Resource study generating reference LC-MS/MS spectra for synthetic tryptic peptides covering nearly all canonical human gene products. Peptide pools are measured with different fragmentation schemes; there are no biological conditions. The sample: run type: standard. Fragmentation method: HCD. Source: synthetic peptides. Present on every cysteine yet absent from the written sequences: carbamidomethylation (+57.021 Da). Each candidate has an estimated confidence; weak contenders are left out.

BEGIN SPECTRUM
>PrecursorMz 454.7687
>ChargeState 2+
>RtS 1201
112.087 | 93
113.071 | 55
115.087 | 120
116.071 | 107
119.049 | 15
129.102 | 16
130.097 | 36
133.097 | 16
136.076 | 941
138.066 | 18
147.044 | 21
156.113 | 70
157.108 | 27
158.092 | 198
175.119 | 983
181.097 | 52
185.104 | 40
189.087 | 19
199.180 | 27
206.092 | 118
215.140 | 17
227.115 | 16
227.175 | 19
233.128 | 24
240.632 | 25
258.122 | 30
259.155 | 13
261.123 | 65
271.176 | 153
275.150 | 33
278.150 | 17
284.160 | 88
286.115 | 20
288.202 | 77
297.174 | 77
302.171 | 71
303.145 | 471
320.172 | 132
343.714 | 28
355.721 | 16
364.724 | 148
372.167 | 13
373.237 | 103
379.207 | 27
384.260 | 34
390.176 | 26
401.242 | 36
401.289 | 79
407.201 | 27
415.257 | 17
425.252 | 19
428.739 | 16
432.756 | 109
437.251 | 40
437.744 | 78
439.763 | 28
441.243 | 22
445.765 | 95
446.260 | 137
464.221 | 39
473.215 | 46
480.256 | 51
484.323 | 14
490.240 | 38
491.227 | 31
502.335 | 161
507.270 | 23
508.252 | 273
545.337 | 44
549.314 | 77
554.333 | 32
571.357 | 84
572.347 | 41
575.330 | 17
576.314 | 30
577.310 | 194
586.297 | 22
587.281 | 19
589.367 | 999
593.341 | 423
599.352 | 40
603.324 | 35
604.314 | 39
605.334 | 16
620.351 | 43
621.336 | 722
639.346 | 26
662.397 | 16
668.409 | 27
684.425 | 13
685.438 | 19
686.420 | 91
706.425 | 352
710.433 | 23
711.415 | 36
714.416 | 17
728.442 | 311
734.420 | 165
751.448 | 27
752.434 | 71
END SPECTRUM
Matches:
- YRSTLIR (99%)
Chemical formula: C40H69N13O11 | Mass error: -1.2 ppm | Share of listed intensity explained: 76% | Backbone bonds with an ion: 6 of 6 | Observed mass: 907.523 Da
Peak assignments: y1+ at 175.119, y2+ at 288.202, y3+ at 401.289, y4+ at 502.335, y5+ at 589.367, y6++ at 373.237, b2+ at 320.172, b3+ at 407.201, b4+ at 508.252, b5+ at 621.336, b6+ at 734.420, y1-H2O+ at 157.108, y1-NH3+ at 158.092, y2-NH3+ at 271.176, y3-NH3+ at 384.260, y4-H2O+ at 484.323, y5-H2O+ at 571.357, y6-NH3+ at 728.442, y6-NH3++ at 364.724, b2-NH3+ at 303.145, b3-NH3+ at 390.176, b4-H2O+ at 490.240, b4-NH3+ at 491.227, b5-H2O+ at 603.324, b5-NH3+ at 604.314, a3+ at 379.207, a4+ at 480.256, a5+ at 593.341, a6+ at 706.425, precursor-H2O++ at 445.765, precursor-NH3++ at 446.260, int(ST) at 189.087, int(LI-CO) at 199.180, int(TL) at 215.140, int(LI) at 227.175, int(STL-H2O) at 284.160, int(STL) at 302.171, int(STLI) at 415.257, imm. R-NH3 at 112.087, imm. Y at 136.076